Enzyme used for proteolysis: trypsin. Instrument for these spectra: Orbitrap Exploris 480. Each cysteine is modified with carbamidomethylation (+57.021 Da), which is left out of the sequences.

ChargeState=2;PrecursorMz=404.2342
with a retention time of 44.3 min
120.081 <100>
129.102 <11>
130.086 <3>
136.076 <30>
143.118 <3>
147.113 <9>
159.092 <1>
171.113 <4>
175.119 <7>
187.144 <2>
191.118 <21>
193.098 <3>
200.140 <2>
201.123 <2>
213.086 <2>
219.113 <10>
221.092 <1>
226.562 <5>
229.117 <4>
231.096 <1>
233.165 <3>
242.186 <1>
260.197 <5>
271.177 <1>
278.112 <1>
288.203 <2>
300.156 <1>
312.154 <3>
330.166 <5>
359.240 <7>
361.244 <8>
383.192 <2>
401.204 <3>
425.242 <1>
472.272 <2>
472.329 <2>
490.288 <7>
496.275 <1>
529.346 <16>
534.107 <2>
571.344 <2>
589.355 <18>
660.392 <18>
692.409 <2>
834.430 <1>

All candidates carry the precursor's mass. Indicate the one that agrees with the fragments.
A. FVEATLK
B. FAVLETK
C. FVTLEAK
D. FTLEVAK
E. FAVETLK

Best fit: E
b and y ions that find a matching peak: 4 for A, 5 for B, 2 for C, 2 for D and 7 for E.

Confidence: almost certain
Explained peaks: 147.113 (y1); 260.197 (y2); 361.244 (y3); 490.288 (y4); 589.355 (y5); 660.392 (y6); 219.113 (b2); 129.102 (y1-H2O); 130.086 (y1-NH3); 242.186 (y2-H2O); 472.272 (y4-H2O); 571.344 (y5-H2O); 191.118 (a2); 143.118 (internal AV-CO); 171.113 (internal AV); 201.123 (internal VE-CO); 213.086 (internal ET-H2O); 229.117 (internal VE); 231.096 (internal ET); 300.156 (internal AVE); 312.154 (internal VET-H2O); 330.166 (internal VET); 401.204 (internal AVET); 120.081 (imm F)